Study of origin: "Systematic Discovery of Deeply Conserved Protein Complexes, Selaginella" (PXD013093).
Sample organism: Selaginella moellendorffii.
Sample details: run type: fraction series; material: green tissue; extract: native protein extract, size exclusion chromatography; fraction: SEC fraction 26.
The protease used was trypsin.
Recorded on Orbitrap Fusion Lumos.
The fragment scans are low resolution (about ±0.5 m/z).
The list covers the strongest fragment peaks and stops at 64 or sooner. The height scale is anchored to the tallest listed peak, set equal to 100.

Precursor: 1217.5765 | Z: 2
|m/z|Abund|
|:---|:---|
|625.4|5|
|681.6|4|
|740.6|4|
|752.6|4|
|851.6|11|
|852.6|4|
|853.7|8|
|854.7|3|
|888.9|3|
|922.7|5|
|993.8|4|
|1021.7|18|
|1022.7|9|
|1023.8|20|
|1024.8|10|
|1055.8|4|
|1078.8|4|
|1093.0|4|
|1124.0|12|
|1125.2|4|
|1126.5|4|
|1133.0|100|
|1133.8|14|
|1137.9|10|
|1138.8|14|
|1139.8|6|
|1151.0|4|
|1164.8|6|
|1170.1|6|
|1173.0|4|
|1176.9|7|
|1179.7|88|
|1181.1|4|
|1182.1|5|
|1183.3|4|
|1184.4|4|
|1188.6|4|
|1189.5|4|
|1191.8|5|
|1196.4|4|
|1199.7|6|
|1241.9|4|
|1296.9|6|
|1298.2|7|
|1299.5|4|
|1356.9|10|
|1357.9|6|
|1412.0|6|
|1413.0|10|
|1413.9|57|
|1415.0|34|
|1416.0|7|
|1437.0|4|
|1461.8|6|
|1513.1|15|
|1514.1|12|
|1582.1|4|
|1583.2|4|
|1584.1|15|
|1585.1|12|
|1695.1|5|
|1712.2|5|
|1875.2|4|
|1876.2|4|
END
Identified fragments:
625.4 y5
740.6 y6
853.7 y7
1023.8 y9
1138.8 y10
1356.9 y12
1413.9 y13
1513.1 y14
1584.1 y15
1712.2 y16
1875.2 y17
851.6 b7
922.7 b8
1021.7 b9
1078.8 b10
1296.9 b12
1412.0 b13
1582.1 b15
1191.8 y11-H2O
993.8 a9
852.6 b7 13C
854.7 y7 13C
1022.7 b9 13C
1024.8 y9 13C
1139.8 y10 13C
1357.9 y12 13C
1415.0 y13 13C
1514.1 y14 13C
1583.2 b15 13C
1585.1 y15 13C
1876.2 y17 13C
Proposed sequence: GIPYEYQAVGFAN(deam)GLLDDEFSK [very strong]
Modified residues: deamidation on N13 | Chemical formula: C112H160N24O37 | Calculated monoisotopic mass: 2433.1376 Da | Precursor error: +0.3 ppm | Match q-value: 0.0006 | Observed mass: 2433.138 Da | Order not shown by the fragments: G1-E5, F11-A12, G14-L15, D18-K22